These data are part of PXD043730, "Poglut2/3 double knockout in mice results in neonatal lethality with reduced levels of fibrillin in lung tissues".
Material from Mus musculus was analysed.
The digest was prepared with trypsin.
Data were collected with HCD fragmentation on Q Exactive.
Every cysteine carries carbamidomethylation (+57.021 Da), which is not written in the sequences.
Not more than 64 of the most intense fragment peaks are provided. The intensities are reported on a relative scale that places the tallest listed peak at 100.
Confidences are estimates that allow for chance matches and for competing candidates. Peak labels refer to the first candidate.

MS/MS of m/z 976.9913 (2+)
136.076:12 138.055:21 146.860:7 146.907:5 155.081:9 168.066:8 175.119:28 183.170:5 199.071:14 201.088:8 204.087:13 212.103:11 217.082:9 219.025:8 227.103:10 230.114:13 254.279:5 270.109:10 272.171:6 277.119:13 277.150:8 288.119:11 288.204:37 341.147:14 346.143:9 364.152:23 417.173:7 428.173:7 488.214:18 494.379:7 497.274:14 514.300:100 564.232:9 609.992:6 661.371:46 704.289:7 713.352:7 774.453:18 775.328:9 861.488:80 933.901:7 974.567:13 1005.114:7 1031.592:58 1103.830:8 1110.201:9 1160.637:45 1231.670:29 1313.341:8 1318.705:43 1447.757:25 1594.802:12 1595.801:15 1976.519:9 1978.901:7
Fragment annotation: y1 +R (175.119), y2 +L (288.204), y4 +PE (514.300), y5 +F (661.371), y6 +L (774.453), y7 +S (861.488), y8 +I (974.567), y9 +G (1031.592), y10 +E (1160.637), y11 +A (1231.670), y12 +S (1318.705), y13 +E (1447.757), y14 +F (1594.802), b3 +AAS (230.114), y4-17 (497.274), b3-18 (212.103), b4-18 (341.147), b5-18 (488.214), b7-18 (704.289), b8-18 (775.328), SE-18 internal (199.071), AE internal (201.088), SE internal (217.082), PE internal (227.103), ASE-18 internal (270.109), EF internal (277.119), ASE internal (288.119), SEF-18 internal (346.143), SEF internal (364.152), y14 13C (1595.801)
Sequence: AASEFESAEGISLFPELR (99%)
Mods: none
Elemental formula: C87H133N21O30
Calculated monoisotopic mass: 1951.9527 Da
Intensity explained: 78%
Bond coverage: 14 of 17
Neutral mass: 1951.968 Da
Stretches of unproven order: A1-S3, P15-E16